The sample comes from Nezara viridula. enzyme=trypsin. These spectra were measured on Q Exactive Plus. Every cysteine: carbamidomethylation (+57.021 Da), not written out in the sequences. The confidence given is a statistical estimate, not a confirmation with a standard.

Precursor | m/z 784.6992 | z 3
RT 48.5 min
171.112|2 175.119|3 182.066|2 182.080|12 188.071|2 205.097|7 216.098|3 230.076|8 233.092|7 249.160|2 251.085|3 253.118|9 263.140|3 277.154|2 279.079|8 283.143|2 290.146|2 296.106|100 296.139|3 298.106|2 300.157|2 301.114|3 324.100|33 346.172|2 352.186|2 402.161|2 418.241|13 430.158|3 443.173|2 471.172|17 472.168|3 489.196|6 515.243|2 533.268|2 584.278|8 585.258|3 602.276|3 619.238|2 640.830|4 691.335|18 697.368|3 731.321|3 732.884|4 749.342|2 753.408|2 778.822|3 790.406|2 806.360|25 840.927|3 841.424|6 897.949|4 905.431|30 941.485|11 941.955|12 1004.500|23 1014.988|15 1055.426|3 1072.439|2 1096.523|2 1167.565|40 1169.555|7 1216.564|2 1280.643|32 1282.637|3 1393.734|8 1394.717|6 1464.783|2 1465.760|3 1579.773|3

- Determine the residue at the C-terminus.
  It is arginine (R).

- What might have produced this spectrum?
  * CYFSNTDAIIYVVDSADKDR [very strong]

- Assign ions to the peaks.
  {"y1": 175.12, "y2": 290.15, "y3": 418.24, "y4": 533.27, "y6": 691.34, "y6(2+)": 346.17, "y7": 806.36, "y8": 905.43, "y9": 1004.50, "y10": 1167.57, "y10(2+)": 584.28, "y11": 1280.64, "y11(2+)": 640.83, "y12": 1393.73, "y12(2+)": 697.37, "y13": 1464.78, "y13(2+)": 732.88, "y14": 1579.77, "y14(2+)": 790.41, "y15(2+)": 840.93, "y16(2+)": 897.95, "y18(2+)": 1014.99, "y19(2+)": 1096.52, "b2": 324.10, "b3": 471.17, "b9": 1072.44, "b9-NH3": 1055.43, "a2": 296.11, "a3": 443.17, "int. NT": 216.10, "int. IY-CO": 249.16, "int. YV": 263.14, "int. IY": 277.15, "int. DAI": 300.16, "int. NTDA": 402.16, "y15(2+)+i": 841.42}

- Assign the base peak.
  m/z 296.106, ion a2, the first 2 residues (CY), charge 1+, minus CO.

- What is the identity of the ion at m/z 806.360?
  The peak at m/z 806.360 comes from y7, that is, the last 7 residues (DSADKDR), charge 1+.